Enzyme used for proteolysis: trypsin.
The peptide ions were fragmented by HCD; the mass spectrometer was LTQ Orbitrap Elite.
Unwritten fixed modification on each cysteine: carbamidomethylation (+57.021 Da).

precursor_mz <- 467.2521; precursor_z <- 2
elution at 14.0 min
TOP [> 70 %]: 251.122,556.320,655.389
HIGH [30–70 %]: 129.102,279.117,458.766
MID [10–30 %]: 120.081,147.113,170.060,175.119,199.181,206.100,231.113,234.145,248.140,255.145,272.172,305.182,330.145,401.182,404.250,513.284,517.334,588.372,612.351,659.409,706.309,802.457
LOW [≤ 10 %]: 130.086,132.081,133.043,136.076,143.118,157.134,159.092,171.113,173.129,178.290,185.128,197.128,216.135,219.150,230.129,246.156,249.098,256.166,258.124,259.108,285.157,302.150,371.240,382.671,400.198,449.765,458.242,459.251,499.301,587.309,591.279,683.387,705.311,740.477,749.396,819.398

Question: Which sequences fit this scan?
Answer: MFVGQVPR
Assignment confidence: near certain
Alternatives: none

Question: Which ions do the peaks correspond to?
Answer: 120.081 = immonium F, 175.119 = y1, 197.128 = internal-VP, 251.122 = a2, 255.145 = y2-NH3, 272.172 = y2, 279.117 = b2, 285.157 = internal-VGQ, 371.240 = y3, 499.301 = y4, 556.320 = y5, 655.389 = y6, 802.457 = y7

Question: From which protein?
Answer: CUGBP Elav-like family member 1 (Celf1, P28659), residues 18 to 25.

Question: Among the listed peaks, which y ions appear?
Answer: y1, y2, y3, y4, y5, y6 and y7.

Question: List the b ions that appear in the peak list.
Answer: b2.

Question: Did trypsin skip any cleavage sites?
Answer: Missed cleavages: none.